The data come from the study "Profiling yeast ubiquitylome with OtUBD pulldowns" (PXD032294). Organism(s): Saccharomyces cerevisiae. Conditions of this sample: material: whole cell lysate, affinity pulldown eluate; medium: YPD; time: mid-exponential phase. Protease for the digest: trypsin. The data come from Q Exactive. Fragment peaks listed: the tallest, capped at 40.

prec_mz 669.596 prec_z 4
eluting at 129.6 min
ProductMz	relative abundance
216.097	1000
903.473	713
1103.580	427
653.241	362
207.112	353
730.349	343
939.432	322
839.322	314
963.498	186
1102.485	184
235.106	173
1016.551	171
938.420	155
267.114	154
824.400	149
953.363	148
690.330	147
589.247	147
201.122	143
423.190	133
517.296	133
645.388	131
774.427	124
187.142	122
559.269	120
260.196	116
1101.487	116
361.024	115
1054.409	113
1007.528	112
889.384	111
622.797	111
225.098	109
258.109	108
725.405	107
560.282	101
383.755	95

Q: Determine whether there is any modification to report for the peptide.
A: No, none to report.

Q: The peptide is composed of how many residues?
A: 23 residues in total.

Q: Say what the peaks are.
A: 201.12 = internal LS | 216.10 = b2+ | 225.10 = internal SH | 258.11 = internal EQ | 260.20 = y2+ | 517.30 = y4+ | 559.27 = b10++ | 645.39 = y5+ | 690.33 = b6+ | 730.35 = b13++ | 774.43 = y6+ | 903.47 = y7+ | 1016.55 = y8+ | 1103.58 = y9+

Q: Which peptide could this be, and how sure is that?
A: SQLSHHLQDALNDLSIEEKEQLK
Match confidence: very strong